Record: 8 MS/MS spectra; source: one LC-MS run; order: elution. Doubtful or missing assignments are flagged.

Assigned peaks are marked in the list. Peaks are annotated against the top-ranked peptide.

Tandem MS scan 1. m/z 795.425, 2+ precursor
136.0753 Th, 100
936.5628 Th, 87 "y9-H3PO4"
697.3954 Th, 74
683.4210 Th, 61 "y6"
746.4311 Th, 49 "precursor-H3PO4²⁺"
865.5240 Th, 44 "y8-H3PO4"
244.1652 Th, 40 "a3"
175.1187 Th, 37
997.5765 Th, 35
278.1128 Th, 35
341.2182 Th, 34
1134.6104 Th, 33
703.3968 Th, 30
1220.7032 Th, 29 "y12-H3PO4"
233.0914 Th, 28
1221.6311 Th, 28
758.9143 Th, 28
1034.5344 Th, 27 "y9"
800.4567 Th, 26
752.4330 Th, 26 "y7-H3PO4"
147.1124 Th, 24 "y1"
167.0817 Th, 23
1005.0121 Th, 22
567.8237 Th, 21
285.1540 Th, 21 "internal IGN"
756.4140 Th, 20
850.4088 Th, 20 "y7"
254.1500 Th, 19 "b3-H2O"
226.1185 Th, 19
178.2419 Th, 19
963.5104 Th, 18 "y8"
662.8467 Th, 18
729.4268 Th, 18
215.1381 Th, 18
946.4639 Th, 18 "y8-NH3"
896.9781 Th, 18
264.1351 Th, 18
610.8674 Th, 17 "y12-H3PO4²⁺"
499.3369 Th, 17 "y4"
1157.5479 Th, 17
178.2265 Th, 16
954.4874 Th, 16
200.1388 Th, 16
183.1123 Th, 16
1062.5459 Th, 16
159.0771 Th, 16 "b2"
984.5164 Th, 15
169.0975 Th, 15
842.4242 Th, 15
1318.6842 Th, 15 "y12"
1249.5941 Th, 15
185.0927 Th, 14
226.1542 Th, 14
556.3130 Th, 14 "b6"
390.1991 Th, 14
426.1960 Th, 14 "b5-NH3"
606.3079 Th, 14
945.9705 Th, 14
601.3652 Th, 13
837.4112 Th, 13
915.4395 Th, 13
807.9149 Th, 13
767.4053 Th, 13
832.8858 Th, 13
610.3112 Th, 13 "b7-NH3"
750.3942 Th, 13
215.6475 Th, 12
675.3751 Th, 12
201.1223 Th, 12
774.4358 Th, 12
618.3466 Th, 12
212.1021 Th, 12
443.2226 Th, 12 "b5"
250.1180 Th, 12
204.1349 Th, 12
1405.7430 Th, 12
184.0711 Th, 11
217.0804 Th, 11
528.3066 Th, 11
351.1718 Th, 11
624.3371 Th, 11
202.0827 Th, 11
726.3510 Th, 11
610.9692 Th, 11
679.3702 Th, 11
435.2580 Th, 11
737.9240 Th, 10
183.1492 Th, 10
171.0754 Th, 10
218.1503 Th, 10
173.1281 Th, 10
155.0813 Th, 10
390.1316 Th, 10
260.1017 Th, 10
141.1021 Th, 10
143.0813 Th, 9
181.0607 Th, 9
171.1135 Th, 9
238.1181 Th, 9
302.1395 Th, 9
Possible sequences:
1) ASIGNIALS[Phospho]PSPVRK	confident, 98%
Protein match: SH3-containing GRB2-like protein 3-interacting protein 1 (Sgip1, Q8VD37)
Position in protein: 141-155
Organism: Mus musculus

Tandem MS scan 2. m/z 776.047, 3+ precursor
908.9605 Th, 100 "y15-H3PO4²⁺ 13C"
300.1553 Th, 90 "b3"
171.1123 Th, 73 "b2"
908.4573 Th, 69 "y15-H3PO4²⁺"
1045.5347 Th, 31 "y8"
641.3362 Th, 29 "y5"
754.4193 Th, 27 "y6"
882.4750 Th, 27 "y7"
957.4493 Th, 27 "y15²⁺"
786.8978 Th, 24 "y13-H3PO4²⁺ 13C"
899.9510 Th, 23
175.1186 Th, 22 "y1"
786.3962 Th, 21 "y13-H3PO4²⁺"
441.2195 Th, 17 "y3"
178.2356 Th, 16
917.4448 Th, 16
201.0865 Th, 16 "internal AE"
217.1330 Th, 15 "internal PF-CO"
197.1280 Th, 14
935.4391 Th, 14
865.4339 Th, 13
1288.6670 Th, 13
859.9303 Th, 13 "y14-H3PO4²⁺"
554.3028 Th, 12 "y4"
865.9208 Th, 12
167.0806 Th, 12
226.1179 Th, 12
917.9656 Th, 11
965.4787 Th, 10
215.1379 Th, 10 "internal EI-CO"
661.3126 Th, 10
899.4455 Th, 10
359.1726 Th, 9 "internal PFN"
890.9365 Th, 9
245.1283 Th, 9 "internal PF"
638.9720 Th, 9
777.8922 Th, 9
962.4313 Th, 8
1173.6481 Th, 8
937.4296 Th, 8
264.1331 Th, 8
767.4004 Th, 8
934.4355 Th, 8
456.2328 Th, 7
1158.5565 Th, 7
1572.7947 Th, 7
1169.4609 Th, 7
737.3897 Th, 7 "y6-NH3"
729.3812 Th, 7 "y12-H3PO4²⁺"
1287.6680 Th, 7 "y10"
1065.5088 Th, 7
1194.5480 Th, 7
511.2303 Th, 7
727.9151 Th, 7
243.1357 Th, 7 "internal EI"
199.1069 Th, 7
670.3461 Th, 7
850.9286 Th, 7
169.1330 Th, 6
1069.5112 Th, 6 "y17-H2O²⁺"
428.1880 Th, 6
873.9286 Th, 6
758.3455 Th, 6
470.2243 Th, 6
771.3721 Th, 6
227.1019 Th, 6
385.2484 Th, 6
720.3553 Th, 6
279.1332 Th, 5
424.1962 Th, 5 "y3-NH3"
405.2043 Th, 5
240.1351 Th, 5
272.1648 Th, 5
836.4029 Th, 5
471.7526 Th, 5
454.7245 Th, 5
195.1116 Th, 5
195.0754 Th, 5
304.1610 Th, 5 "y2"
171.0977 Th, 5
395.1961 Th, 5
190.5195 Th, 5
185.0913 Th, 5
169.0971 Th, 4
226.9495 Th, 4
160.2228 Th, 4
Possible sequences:
1) VAEIPFNS[Phospho]TNKYQLSIHER	likely, 70%
2) VAEIPFNST[Phospho]NKYQLSIHER	unlikely, 25%
Localization is not certain.
Protein match: Sodium/potassium-transporting ATPase subunit alpha-2 (Atp1a2, Q6PIE5)
Position in protein: 475-493
Organism: Mus musculus

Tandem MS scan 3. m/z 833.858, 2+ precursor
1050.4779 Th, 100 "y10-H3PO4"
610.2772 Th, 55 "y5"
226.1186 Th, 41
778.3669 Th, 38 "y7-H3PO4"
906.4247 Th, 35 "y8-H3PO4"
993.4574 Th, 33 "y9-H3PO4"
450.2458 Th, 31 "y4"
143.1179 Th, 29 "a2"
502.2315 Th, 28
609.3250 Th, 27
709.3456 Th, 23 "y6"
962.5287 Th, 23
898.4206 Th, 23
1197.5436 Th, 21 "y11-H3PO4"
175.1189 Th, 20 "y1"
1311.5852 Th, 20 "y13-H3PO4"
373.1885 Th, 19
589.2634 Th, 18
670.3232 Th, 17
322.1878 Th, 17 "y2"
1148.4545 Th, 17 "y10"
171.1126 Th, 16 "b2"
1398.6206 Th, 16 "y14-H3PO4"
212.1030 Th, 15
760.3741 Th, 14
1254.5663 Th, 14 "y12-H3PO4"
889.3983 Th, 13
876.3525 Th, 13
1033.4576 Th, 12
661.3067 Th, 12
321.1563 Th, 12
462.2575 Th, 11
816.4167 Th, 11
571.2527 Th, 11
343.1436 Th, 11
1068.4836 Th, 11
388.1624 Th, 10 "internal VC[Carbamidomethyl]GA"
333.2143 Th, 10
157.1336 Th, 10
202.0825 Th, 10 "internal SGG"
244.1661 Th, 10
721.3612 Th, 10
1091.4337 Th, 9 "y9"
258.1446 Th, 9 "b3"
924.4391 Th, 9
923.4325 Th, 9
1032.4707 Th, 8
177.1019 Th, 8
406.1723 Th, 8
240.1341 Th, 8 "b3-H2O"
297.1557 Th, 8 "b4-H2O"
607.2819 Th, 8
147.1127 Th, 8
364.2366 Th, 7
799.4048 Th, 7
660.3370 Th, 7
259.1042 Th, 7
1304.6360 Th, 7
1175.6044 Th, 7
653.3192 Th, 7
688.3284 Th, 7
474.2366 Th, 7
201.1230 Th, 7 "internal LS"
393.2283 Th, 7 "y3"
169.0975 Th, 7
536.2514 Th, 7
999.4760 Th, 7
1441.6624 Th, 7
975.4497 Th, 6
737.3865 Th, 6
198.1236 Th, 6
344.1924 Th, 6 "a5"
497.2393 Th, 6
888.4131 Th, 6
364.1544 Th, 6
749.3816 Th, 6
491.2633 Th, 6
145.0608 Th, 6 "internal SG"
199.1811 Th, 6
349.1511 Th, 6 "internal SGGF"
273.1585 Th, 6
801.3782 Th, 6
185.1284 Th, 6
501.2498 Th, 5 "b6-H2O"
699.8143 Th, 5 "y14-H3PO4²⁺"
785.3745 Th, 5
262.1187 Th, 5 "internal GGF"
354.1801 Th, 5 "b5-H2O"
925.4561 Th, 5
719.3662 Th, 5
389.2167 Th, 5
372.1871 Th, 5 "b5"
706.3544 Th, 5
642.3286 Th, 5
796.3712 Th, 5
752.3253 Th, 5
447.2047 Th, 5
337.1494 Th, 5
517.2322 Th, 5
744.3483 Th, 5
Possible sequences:
1) GLSGGFGSQS[Phospho]VC[Carbamidomethyl]GAFR	likely, 80%
2) GLSGGFGS[Phospho]QSVC[Carbamidomethyl]GAFR	unlikely, 15%
Localization is not certain.

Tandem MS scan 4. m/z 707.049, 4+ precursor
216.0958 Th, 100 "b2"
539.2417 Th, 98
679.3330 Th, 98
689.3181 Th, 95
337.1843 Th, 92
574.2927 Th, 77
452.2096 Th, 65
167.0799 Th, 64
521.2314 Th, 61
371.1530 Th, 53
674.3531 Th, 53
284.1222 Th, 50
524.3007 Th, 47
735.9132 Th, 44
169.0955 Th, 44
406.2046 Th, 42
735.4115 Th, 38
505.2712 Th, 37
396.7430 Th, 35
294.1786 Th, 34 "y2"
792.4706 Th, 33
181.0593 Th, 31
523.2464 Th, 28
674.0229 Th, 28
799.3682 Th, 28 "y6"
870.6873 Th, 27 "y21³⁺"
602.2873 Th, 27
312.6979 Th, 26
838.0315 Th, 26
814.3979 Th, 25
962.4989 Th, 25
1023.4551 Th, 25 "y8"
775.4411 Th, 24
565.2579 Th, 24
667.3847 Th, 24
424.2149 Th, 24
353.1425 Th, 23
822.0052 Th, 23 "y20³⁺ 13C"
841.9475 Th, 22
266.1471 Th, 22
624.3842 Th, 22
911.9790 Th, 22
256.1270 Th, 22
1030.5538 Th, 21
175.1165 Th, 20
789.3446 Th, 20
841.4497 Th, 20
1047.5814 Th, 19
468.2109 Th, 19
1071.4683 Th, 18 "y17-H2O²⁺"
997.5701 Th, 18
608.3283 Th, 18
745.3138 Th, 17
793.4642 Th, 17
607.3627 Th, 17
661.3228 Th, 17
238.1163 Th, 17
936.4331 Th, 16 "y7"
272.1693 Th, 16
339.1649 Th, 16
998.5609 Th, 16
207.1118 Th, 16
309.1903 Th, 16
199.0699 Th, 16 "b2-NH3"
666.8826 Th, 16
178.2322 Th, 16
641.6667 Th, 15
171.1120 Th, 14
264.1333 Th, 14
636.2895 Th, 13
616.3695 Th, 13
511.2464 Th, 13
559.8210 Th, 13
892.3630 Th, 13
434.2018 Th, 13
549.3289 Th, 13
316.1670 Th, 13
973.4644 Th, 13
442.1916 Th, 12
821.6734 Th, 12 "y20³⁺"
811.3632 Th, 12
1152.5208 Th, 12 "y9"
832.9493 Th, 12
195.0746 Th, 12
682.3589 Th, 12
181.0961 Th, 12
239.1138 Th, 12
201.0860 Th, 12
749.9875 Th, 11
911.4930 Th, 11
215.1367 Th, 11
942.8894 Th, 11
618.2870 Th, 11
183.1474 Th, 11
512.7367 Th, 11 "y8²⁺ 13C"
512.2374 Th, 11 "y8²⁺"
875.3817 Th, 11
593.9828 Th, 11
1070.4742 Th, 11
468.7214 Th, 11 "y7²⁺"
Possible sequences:
1) SQFSESESRS[Phospho]PLEEESHSTWMFK	possible, 45%
2) SQFS[Phospho]ESESRSPLEEESHSTWMFK	unlikely, 20%
3) SQFSES[Phospho]ESRSPLEEESHSTWMFK	unlikely, 15%
4) SQFSESES[Phospho]RSPLEEESHSTWMFK	unlikely, 10%
Localization is not certain.

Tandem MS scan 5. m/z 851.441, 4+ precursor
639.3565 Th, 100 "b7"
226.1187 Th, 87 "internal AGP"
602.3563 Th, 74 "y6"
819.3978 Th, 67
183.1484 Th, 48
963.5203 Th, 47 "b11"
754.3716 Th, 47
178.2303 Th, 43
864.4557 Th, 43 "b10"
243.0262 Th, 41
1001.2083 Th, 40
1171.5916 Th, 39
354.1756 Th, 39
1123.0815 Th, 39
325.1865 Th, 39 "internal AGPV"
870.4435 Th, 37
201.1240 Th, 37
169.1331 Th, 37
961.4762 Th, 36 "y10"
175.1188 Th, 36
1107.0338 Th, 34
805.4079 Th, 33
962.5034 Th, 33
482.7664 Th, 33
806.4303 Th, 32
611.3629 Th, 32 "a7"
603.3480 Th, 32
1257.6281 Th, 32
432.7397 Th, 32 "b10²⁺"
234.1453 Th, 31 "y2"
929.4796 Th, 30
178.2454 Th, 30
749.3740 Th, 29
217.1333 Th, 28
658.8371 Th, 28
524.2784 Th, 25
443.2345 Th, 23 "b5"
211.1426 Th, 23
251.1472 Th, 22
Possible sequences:
1) RASAGPVPGAVVIAEGLHPSLPS[Phospho]PTGNSTPLGTSK	unlikely, 35%
2) RASAGPVPGAVVIAEGLHPS[Phospho]LPSPTGNSTPLGTSK	unlikely, 15%
Localization is not certain.

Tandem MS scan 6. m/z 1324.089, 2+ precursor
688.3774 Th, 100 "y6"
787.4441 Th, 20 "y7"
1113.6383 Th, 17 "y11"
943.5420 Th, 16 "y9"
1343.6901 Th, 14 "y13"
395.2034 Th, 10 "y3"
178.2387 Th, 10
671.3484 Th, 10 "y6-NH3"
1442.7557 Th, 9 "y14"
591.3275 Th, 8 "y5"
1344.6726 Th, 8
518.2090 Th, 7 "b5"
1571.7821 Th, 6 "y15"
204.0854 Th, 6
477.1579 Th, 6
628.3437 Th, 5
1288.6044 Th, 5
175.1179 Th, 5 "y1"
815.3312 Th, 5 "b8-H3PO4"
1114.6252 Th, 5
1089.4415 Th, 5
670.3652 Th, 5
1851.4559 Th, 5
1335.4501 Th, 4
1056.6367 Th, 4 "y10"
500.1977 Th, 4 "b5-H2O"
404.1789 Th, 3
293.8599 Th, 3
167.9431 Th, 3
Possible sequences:
1) ISDSDIS[Phospho]DYEVDDGIGVVPPVGYR	likely, 80%

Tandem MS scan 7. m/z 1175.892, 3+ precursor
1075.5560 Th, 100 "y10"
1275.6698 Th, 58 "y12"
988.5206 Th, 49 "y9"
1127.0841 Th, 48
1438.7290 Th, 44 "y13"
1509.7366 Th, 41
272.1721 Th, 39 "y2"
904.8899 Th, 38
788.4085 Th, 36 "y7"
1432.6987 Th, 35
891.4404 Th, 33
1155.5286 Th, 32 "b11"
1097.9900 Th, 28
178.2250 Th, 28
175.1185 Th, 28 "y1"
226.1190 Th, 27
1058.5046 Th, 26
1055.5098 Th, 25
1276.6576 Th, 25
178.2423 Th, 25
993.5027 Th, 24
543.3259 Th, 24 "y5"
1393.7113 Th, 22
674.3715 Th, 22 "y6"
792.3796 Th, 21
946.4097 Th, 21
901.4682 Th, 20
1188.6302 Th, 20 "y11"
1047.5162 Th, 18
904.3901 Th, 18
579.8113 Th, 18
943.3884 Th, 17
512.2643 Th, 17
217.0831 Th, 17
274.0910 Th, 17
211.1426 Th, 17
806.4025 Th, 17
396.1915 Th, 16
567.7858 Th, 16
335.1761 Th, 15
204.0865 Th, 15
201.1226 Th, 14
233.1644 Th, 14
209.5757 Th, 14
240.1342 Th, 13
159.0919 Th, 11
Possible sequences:
1) ALPPNS[Phospho]PPAMVPSSSPTSMSAYSLSSLNMGTLPR	probable, 85%
Protein match: Glutamate receptor-interacting protein 1 (Grip1, Q925T6)
Position in protein: 393-426
Organism: Mus musculus

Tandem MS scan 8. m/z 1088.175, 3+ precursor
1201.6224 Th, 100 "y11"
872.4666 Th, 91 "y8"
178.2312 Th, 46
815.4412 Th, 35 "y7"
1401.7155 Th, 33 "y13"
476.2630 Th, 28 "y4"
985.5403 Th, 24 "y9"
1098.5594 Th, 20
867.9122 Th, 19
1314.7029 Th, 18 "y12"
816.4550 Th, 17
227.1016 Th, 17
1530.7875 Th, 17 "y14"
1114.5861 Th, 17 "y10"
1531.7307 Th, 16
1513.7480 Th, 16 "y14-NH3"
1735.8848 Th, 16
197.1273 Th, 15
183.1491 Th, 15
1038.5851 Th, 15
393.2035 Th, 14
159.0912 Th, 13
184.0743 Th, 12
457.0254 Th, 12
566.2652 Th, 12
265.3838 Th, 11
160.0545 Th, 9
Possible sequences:
1) GPPS[Phospho]RKGSLS[Phospho]IEDTFESISELGPLELMGR	unlikely, 20%
2) GPPS[Phospho]RKGS[Phospho]LSIEDTFESISELGPLELMGR	unlikely, 20%
3) GPPSRKGS[Phospho]LS[Phospho]IEDTFESISELGPLELMGR	unlikely, 20%
4) GPPS[Phospho]RKGSLSIEDT[Phospho]FESISELGPLELMGR	unlikely, 5%
Localization is not certain.

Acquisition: The material is from Mus musculus. Mice were injected in the cortex or striatum with mouse alpha-synuclein preformed fibrils (PFFs) or monomeric alpha-synuclein as control to model early synucleinopathy. Phosphoproteomics of sensorimotor cortex homogenates 3 months post-injection compares PFF- versus monomer-injected animals for each injection site. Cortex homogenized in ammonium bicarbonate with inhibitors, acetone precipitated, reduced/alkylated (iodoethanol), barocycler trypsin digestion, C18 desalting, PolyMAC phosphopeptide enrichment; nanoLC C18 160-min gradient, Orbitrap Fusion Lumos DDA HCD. Recorded for this sample: strain: C57; material: sensorimotor cortex homogenate; treatment: alpha-synuclein preformed fibrils; time: 3 months post-injection; extract: phosphopeptide enrichment (PolyMAC). For digestion, trypsin was used. Setup: Orbitrap Fusion Lumos, HCD.